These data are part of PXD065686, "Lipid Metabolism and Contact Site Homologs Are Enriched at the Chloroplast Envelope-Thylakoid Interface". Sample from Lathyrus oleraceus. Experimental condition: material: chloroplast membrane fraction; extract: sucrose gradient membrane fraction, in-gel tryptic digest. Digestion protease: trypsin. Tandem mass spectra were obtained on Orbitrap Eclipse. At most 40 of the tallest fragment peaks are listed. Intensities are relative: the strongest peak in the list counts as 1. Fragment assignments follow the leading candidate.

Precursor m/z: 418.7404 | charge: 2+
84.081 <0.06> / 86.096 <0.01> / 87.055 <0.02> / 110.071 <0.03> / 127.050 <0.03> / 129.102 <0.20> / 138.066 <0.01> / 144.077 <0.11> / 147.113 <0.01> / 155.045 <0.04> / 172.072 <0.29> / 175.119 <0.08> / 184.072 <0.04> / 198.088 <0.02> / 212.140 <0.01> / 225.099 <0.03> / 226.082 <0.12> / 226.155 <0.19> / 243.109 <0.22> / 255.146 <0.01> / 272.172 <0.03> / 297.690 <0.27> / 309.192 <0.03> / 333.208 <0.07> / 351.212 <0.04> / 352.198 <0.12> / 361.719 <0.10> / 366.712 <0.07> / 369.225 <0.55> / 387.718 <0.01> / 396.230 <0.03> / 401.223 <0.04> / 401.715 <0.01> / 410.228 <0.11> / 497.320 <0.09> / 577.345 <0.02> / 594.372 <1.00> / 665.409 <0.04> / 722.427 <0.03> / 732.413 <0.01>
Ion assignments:
ion	m/z
y5	594.37
y3	369.23
b2	172.07
y5^2	297.69
b3	243.11
internal PK	226.16
b3-17	226.08
y3-17	352.20
a2	144.08
parent-17^2	410.23
y7^2	361.72
y4	497.32
y1	175.12
y6^2	333.21
imm. K-17	84.08
b2-17	155.05
y3-18	351.21
y6	665.41
b3-18	225.10
y7	722.43
y2	272.17
y5-17	577.35
a1	87.06
y2-17	255.15
Peptide matches:
* NGAPKPPR (0.99)
PTMs: none; Molecular formula: C36H61N13O10; Theoretical neutral mass: 835.4664 Da; Error: -0.2 ppm; Bonds covered: 7 of 7; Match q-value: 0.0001; Source protein: Protoporphyrinogen oxidase (KIW84_064321, A0A9D5A5Z7); Position in protein: 265-272; Protein's organism: Pisum sativum; Order taken from the database: none